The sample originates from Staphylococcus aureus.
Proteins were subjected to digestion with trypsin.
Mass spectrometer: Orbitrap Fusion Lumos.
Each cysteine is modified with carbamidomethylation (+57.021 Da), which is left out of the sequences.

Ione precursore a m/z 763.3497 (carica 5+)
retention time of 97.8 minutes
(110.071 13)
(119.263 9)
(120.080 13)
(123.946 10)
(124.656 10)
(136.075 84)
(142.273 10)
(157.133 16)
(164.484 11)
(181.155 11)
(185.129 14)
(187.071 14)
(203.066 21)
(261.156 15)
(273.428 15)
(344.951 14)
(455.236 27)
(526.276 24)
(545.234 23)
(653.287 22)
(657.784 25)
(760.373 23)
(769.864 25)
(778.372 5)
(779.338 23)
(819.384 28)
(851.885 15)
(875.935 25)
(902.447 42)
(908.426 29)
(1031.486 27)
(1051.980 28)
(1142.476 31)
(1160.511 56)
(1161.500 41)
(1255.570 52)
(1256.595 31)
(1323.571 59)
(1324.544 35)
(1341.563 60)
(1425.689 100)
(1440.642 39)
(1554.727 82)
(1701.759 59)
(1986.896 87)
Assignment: EGYNVVDHYTYVLASDGDLM(ox)EGISHEAASFAGHNK
Match probability: 90%
Elemental formula: C166H242N44O58S
Precursor mass error: +1.6 ppm
Matched intensity: 70%
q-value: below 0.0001
Protein: Transketolase (tkt, P66962)
Residues: 141-175
Precursor neutral mass: 3811.712 Da
Order taken from the database: E1-G2, Y3-Y11, L13-D16, G17-L19, G22-I23, S24-H25, S29-F30, G32-H33, N34-K35
Labelled peaks:
110.071: imm(H)
120.080: imm(F)
136.075: imm(Y)
157.133: int. LA-CO
185.129: int. LA
187.071: b2
203.066: int. SD
261.156: y2
455.236: y4
526.276: y5
545.234: b5-H2O
760.373: y7
902.447: y9
1031.486: y10
1160.511: b10-H2O
1255.570: y12
1323.571: b11-H2O
1324.544: b11-NH3
1341.563: b11
1425.689: y14
1440.642: b12
1554.727: y15
1701.759: y16
1986.896: y19